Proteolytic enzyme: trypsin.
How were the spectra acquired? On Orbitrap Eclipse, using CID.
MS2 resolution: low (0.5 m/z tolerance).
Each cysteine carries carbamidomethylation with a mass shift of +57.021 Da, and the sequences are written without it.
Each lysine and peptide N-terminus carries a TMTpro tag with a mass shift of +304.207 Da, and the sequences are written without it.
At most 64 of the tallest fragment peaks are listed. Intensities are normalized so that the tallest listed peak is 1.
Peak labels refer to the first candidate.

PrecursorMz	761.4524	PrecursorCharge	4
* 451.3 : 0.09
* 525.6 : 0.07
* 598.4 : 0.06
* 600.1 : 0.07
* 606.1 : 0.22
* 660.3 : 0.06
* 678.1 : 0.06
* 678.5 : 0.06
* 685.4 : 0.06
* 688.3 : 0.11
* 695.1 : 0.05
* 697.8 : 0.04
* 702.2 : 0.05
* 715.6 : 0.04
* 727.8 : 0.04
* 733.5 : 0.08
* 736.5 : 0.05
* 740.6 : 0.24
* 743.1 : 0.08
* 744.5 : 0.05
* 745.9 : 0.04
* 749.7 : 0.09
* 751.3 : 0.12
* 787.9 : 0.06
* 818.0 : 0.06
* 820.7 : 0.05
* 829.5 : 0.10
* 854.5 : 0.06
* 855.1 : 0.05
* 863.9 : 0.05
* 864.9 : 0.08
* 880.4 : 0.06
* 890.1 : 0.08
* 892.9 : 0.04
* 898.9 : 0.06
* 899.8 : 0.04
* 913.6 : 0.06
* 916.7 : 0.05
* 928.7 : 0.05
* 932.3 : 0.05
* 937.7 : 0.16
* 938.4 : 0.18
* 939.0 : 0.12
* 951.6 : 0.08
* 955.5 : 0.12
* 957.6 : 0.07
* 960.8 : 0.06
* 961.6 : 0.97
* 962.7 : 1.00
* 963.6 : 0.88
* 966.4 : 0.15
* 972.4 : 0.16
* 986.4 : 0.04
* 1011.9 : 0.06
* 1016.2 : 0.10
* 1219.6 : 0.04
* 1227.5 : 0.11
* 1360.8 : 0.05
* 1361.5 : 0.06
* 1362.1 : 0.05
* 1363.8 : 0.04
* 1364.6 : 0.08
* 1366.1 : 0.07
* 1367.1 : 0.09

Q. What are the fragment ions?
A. 606.1 y7+++; 966.4 y8++; 751.3 b4; 1227.5 b8; 1016.2 b12++; 451.3 y1; 733.5 b4-H2O; 890.1 y14+++; 951.6 b11++; 880.4 b5-H2O

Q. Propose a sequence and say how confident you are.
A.
1. AFVEFLTDEIKEEKK [very strong, 99%]

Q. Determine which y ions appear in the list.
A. y1, y7, y8 and y14.

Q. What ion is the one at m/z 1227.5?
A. The peak at m/z 1227.5 is b8: the first 8 residues (AFVEFLTD), charge 1+.